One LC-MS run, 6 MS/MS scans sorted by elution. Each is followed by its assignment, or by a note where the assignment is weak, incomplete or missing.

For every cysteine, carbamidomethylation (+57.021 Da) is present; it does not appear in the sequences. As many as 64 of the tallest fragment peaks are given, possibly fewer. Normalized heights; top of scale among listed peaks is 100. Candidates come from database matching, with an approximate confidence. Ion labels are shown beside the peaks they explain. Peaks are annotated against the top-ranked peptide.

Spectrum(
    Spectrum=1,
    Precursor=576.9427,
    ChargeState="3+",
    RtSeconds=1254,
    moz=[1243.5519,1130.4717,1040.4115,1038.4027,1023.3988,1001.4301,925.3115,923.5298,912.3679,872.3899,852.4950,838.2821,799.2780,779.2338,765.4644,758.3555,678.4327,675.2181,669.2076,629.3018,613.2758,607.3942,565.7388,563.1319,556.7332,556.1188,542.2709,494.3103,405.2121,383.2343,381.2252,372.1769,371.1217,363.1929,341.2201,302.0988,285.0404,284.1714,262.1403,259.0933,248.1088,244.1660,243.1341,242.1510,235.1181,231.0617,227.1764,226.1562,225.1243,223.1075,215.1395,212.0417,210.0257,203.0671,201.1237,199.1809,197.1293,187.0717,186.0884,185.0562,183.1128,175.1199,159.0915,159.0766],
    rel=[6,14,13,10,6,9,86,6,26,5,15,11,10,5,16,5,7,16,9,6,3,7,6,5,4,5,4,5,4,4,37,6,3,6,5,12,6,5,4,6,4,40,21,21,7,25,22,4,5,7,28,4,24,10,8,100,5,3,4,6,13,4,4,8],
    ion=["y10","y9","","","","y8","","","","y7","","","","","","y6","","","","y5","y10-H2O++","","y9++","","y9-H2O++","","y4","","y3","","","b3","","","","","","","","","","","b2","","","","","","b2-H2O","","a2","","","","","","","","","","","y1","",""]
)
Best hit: LEEIIEENESHTER selected as M+1 99%
Molecular formula: C71H114N20O30
Observed mass: 1727.806 Da (M+1 peak)
Stretches of unproven order: L1-E2, T12-E13

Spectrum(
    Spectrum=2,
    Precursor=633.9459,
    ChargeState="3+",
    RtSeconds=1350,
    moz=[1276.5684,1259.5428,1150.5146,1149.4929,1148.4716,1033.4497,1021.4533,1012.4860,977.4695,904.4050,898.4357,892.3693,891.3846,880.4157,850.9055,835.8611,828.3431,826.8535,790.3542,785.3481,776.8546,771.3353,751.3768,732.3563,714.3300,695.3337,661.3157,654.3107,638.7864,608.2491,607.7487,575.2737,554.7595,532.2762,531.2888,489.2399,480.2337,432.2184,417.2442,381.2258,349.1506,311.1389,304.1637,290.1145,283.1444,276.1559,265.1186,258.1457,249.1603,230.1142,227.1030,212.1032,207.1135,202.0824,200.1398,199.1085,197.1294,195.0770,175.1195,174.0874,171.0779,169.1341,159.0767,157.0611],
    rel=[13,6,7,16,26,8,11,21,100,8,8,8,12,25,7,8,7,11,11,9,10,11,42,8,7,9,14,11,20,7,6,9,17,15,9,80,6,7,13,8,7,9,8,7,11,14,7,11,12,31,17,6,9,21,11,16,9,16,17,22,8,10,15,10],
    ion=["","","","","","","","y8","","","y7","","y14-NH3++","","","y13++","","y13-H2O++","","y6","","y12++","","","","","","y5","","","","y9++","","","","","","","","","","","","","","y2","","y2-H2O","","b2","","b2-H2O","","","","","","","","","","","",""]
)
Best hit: TQENN(deam)YHNLMNTYEK 65%; or TQEN(deam)NYHNLMNTYEK 25%
The doubt is over which residue is modified.
Observed mass: 1898.816 Da

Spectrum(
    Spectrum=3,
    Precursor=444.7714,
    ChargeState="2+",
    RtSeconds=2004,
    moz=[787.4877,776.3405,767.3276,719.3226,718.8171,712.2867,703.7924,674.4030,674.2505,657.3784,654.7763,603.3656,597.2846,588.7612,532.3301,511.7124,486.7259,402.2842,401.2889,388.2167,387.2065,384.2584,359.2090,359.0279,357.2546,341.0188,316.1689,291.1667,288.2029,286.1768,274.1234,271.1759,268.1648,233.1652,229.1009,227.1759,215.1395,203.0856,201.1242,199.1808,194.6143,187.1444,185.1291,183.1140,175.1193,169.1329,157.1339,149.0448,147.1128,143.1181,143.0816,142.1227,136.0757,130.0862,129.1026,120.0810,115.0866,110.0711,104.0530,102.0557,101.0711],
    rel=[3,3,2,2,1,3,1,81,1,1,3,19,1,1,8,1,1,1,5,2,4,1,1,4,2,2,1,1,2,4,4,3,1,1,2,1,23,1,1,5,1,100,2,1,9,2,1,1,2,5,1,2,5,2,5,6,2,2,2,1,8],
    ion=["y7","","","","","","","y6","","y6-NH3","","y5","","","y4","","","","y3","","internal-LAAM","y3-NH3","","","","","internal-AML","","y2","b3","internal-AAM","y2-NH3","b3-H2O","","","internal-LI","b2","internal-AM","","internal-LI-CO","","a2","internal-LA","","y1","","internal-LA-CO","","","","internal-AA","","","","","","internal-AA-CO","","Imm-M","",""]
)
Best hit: TLAAMLIR 99%
Molecular formula: C39H73N11O10S
Observed mass: 887.528 Da
Stretches of unproven order: none

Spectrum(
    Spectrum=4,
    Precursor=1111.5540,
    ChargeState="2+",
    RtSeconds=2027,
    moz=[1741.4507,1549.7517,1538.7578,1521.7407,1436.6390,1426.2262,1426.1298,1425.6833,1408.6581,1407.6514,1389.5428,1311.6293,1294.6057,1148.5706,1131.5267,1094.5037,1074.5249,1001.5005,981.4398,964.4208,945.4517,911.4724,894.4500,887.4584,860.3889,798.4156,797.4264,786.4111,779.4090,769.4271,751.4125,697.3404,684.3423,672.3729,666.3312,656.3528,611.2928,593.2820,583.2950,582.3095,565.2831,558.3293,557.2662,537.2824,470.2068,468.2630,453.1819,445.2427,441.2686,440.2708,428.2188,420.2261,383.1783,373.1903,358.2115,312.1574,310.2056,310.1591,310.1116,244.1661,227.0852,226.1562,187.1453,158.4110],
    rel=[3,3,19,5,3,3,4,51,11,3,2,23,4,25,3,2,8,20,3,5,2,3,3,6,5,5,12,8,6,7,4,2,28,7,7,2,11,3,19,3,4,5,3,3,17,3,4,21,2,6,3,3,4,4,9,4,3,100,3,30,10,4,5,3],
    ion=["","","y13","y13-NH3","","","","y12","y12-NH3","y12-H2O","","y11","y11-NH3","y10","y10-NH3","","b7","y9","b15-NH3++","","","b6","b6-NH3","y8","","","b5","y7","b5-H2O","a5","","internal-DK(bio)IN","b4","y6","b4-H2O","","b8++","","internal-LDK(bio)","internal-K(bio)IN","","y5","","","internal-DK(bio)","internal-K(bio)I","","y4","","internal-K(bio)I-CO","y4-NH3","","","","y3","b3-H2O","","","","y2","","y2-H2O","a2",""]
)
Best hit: TLDK(bio)INYFNTNNISNPK 90%
Molecular formula: C98H152N26O31S
Observed mass: 2221.093 Da
Stretches of unproven order: T1-K4, P16-K17

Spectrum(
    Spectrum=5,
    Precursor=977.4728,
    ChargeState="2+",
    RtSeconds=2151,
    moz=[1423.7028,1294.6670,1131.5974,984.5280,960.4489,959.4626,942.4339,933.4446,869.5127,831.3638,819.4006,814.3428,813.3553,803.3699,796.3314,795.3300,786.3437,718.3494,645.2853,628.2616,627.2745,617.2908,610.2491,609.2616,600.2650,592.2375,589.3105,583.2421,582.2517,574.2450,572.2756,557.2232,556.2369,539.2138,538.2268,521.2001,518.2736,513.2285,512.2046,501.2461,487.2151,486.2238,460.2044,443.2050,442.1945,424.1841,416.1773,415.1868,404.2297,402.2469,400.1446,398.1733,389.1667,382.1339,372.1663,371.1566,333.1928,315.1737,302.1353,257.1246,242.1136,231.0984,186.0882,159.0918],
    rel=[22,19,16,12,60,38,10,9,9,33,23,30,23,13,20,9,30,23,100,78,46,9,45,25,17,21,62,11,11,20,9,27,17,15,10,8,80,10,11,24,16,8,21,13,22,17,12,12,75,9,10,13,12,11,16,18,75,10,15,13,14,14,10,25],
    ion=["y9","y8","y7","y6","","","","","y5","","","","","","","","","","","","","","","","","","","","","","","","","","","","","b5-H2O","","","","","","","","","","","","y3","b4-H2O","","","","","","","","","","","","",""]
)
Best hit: ESNSIEYFDK(bio)INIR 35%
Observed mass: 1952.931 Da

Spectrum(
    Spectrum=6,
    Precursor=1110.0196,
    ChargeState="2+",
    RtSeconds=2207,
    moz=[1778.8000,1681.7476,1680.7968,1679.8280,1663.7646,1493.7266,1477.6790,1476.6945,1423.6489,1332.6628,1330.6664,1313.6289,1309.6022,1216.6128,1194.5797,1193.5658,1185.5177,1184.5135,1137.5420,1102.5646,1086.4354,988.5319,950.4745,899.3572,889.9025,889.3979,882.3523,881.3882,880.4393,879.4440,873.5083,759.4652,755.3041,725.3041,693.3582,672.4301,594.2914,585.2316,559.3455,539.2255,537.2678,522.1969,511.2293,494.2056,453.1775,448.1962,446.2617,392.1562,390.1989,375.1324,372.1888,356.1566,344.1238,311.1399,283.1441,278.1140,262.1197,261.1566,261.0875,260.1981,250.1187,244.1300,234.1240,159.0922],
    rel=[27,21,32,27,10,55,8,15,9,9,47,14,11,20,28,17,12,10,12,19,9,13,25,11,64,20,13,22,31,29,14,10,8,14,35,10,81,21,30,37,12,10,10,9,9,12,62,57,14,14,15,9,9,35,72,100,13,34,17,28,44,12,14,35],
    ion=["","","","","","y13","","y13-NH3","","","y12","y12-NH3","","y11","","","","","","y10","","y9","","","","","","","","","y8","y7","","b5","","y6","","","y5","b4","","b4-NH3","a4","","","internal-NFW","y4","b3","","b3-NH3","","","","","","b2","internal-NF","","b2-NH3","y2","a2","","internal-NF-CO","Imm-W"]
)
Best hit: NYNFWYNNNDNSLIGEIK selected as M+1 99%
Molecular formula: C100H140N26O32
Observed mass: 2218.025 Da (M+1 peak)
Stretches of unproven order: N1-Y2, G15-E16, I17-K18

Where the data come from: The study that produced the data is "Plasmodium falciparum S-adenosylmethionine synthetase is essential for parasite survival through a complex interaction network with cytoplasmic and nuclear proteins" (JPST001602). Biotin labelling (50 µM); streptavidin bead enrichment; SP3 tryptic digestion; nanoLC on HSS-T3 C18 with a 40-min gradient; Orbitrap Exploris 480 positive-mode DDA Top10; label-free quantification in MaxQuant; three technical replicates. Sample conditions: organism: Plasmodium falciparum; strain: NF54; extract: streptavidin pull-down of biotinylated proteins; method: nanoLC-MS/MS Orbitrap Exploris 480 DDA positive mode. Digestion was done with trypsin. Spectra were acquired by HCD fragmentation.